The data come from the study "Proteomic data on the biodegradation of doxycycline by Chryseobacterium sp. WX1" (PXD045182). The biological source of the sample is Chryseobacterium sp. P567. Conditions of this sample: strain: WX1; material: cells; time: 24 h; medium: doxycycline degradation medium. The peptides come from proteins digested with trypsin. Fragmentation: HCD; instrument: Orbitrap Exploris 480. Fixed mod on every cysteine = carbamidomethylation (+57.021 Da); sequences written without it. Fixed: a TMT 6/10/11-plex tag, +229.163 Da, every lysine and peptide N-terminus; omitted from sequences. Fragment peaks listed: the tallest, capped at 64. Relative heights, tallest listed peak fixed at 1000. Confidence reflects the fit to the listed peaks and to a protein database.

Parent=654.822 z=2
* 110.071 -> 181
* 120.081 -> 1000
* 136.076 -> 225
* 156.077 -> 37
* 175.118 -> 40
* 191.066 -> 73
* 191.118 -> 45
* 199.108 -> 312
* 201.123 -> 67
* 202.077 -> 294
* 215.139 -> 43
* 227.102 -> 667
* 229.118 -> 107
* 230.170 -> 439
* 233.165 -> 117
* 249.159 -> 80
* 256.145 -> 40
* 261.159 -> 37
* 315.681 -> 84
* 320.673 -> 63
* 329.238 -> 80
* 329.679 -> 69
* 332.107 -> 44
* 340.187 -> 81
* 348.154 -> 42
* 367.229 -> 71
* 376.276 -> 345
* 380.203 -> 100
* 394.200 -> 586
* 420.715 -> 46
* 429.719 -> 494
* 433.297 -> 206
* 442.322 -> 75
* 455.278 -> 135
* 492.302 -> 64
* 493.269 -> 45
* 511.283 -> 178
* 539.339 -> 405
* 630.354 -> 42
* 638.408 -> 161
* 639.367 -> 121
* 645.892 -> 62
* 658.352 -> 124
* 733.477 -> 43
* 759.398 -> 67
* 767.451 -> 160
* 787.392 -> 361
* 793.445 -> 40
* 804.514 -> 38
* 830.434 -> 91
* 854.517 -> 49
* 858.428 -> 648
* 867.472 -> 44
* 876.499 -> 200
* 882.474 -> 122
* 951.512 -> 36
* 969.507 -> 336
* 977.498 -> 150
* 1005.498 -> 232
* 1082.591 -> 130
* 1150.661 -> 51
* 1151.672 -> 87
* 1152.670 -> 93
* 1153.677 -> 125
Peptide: HGSFEAFIDG 0.99
Modified residues: only the fixed ones; Chemical formula: C57[13C]4H86N13[15N]O18; Calculated mass: 1307.6349 Da; Share of listed intensity explained: 46%; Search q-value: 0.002; Precursor neutral mass: 1307.629 Da; Order not fixed by the main ion series: G2-S3, D9-G10
Identified fragments:
* 110.071 -> 181 (Imm-H)
* 120.081 -> 1000 (Imm-F)
* 136.076 -> 225 (unassigned)
* 156.077 -> 37 (unassigned)
* 175.118 -> 40 (unassigned)
* 191.066 -> 73 (y2)
* 191.118 -> 45 (unassigned)
* 199.108 -> 312 (unassigned)
* 201.123 -> 67 (unassigned)
* 202.077 -> 294 (unassigned)
* 215.139 -> 43 (unassigned)
* 227.102 -> 667 (unassigned)
* 229.118 -> 107 (unassigned)
* 230.170 -> 439 (tag ion)
* 233.165 -> 117 (unassigned)
* 249.159 -> 80 (unassigned)
* 256.145 -> 40 (unassigned)
* 261.159 -> 37 (unassigned)
* 315.681 -> 84 (unassigned)
* 320.673 -> 63 (unassigned)
* 329.238 -> 80 (unassigned)
* 329.679 -> 69 (unassigned)
* 332.107 -> 44 (unassigned)
* 340.187 -> 81 (unassigned)
* 348.154 -> 42 (FEA internal)
* 367.229 -> 71 (b1)
* 376.276 -> 345 (unassigned)
* 380.203 -> 100 (unassigned)
* 394.200 -> 586 (b5²⁺)
* 420.715 -> 46 (b6-H2O²⁺)
* 429.719 -> 494 (b6²⁺)
* 433.297 -> 206 (unassigned)
* 442.322 -> 75 (unassigned)
* 455.278 -> 135 (unassigned)
* 492.302 -> 64 (unassigned)
* 493.269 -> 45 (b3-H2O)
* 511.283 -> 178 (b3)
* 539.339 -> 405 (unassigned)
* 630.354 -> 42 (a4)
* 638.408 -> 161 (unassigned)
* 639.367 -> 121 (unassigned)
* 645.892 -> 62 (unassigned)
* 658.352 -> 124 (b4)
* 733.477 -> 43 (unassigned)
* 759.398 -> 67 (a5)
* 767.451 -> 160 (unassigned)
* 787.392 -> 361 (b5)
* 793.445 -> 40 (unassigned)
* 804.514 -> 38 (unassigned)
* 830.434 -> 91 (a6)
* 854.517 -> 49 (unassigned)
* 858.428 -> 648 (b6)
* 867.472 -> 44 (unassigned)
* 876.499 -> 200 (unassigned)
* 882.474 -> 122 (unassigned)
* 951.512 -> 36 (unassigned)
* 969.507 -> 336 (unassigned)
* 977.498 -> 150 (a7)
* 1005.498 -> 232 (b7)
* 1082.591 -> 130 (unassigned)
* 1150.661 -> 51 (unassigned)
* 1151.672 -> 87 (unassigned)
* 1152.670 -> 93 (unassigned)
* 1153.677 -> 125 (unassigned)